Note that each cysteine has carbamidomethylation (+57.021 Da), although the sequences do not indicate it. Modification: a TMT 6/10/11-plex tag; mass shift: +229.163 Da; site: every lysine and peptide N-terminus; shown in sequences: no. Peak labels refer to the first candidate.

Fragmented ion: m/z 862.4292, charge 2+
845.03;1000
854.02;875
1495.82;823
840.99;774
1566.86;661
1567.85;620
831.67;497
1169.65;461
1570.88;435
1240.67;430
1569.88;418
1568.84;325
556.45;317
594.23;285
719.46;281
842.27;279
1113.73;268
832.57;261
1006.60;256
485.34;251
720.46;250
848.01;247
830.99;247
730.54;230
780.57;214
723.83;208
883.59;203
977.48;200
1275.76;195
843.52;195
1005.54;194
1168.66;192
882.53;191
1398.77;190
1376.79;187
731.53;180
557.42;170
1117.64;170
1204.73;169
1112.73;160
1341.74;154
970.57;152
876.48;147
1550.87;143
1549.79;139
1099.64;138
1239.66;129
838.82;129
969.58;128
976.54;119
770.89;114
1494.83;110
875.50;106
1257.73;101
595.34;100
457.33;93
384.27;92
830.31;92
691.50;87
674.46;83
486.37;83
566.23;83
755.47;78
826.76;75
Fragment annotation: 755.47 (y7), 842.27 (y8), 1005.54 (y9), 1168.66 (y10), 1239.66 (y11), 384.27 (b2), 485.34 (b3), 556.45 (b4), 719.46 (b5), 882.53 (b6), 969.58 (b7), 1549.79 (b13), 457.33 (a3), 691.50 (a5), 486.37 (b3+i), 1550.87 (b13+i)
Best hit: PGTAYYSFSATSSR [near certain]
Mass error: +1.3 ppm

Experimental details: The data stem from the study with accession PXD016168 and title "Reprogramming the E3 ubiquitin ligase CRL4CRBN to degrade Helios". Origin (species): Homo sapiens. Conditions of this sample: run type: fraction series; strain: Jurkat; material: cells; health: T-cell acute lymphoblastic leukemia cell line; time: 4 hours; tmt channels: vehicle (DMSO) x3, ALV1 1 µM, ALV2 1 µM; fraction: 18. Digestion protease: trypsin. Acquisition: CID on Orbitrap Fusion Lumos. Expect fragment mass errors of up to 0.5 m/z.